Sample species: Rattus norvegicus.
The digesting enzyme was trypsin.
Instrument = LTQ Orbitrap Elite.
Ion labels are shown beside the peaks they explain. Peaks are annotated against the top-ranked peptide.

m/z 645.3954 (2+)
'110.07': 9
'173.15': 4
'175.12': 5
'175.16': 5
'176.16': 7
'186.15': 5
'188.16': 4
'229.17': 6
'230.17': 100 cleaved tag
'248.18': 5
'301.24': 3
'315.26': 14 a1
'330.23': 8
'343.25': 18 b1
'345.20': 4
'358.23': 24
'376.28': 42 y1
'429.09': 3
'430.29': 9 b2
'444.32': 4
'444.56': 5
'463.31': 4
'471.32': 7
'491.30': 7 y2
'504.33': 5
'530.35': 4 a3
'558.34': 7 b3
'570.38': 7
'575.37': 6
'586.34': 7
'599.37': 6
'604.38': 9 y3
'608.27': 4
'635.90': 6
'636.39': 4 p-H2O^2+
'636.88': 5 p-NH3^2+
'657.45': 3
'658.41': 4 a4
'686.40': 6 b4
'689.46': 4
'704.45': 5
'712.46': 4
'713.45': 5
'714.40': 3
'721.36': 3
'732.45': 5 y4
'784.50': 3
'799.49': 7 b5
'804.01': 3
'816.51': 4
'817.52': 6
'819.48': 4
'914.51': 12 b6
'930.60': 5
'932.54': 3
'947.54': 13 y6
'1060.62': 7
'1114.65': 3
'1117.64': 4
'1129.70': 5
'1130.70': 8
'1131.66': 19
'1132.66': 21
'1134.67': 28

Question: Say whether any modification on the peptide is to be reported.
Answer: Yes, the peptide is modified: a TMT 6/10/11-plex tag on the N-terminus and a TMT 6/10/11-plex tag on K7.

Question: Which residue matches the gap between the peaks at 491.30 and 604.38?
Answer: The difference is 113.08, which corresponds to leucine or isoleucine (L/I), residue mass 113.08.

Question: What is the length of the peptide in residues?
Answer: The peptide is 7 residues long.

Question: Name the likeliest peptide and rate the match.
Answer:
#1 (tmt)-LSQQLDK(tmt) (99%)

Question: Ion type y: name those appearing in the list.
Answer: y1, y2, y3, y4 and y6.

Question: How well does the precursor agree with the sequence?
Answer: The expected m/z is 645.3951, making the error +0.5 ppm.

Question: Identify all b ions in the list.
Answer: b1, b2, b3, b4, b5 and b6.

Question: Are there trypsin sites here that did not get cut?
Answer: No site was missed.